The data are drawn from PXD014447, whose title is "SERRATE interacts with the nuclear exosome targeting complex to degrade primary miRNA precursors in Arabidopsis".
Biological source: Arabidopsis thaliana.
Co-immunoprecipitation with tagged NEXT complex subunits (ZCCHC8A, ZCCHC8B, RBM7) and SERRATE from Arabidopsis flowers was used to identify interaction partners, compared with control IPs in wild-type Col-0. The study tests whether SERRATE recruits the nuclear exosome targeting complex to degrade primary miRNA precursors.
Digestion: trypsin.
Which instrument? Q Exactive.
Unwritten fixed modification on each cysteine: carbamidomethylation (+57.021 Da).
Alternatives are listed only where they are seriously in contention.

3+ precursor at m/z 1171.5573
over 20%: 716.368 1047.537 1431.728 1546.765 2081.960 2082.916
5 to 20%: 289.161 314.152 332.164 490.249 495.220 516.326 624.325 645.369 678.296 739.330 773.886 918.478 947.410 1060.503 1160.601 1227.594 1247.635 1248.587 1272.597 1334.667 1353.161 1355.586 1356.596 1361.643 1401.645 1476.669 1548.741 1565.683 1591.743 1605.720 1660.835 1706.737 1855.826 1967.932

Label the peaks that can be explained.
289.161: y2 | 516.326: y4 | 645.369: y5 | 918.478: y7 | 1047.537: y8 | 1160.601: y9 | 1247.635: y10 | 624.325: y10^2+ | 1334.667: y11 | 1431.728: y12 | 716.368: y12^2+ | 1546.765: y13 | 773.886: y13^2+ | 332.164: b3 | 947.410: b7 | 1060.503: b8 | 1361.643: b11 | 1476.669: b12 | 1605.720: b13 | 1706.737: b14 | 2081.960: b17 | 314.152: b3-H2O

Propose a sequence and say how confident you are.
MSLWYEHLGMLDETFLDPSSLECIEKVNR
How sure: 99%

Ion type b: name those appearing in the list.
b3, b7, b8, b11, b12, b13, b14 and b17.